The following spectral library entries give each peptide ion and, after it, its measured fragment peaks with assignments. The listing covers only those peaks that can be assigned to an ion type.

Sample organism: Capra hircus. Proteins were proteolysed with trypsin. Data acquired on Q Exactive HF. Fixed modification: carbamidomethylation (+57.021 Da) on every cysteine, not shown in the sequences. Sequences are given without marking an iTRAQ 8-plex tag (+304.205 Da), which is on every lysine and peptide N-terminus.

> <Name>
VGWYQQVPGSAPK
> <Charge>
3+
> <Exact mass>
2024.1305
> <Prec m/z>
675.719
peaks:
mz=101.071 | abundance=44 | ion=imm Q; mz=136.076 | abundance=87 | ion=imm Y; mz=155.081 | abundance=22 | ion=internal-PG; mz=159.090 | abundance=15 | ion=imm W; mz=224.103 | abundance=19 | ion=internal-PGS-H2O
mz=242.114 | abundance=31 | ion=internal-PGS; mz=244.108 | abundance=12 | ion=internal-GW; mz=257.125 | abundance=13 | ion=internal-QQ; mz=274.688 | abundance=21 | ion=y2++; mz=292.131 | abundance=22 | ion=internal-YQ
mz=305.212 | abundance=22 | ion=intact tag; mz=313.151 | abundance=9 | ion=internal-PGSA; mz=404.280 | abundance=67 | ion=b1; mz=430.759 | abundance=12 | ion=y6++; mz=451.316 | abundance=30 | ion=y1
mz=461.303 | abundance=56 | ion=b2; mz=548.371 | abundance=100 | ion=y2; mz=647.382 | abundance=77 | ion=b3; mz=706.439 | abundance=9 | ion=y4; mz=763.459 | abundance=14 | ion=y5
mz=782.449 | abundance=11 | ion=a4; mz=810.443 | abundance=43 | ion=b4; mz=842.496 | abundance=6 | ion=y6-H2O; mz=860.512 | abundance=46 | ion=y6; mz=938.498 | abundance=32 | ion=b5
mz=1038.559 | abundance=8 | ion=a6; mz=1066.557 | abundance=25 | ion=b6
END
Estimated probability: 99%